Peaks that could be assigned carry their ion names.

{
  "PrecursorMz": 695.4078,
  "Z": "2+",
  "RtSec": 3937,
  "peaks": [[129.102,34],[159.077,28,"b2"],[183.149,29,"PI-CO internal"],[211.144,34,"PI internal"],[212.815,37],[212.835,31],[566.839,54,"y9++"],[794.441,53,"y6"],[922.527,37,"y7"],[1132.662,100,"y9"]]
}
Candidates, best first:
#1 TGVPIKYETILR (confidence 90%)
Modifications: none; Chemical formula: C64H108N16O18; Theoretical neutral mass: 1388.8028 Da; Share of listed intensity explained: 77%; Bonds covered: 4 of 11; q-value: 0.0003

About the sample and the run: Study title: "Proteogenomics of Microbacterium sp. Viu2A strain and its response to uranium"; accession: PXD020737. Sample species: Microbacterium sp. Protease for the digest: trypsin. The experiment used Q Exactive HF as its mass spectrometer.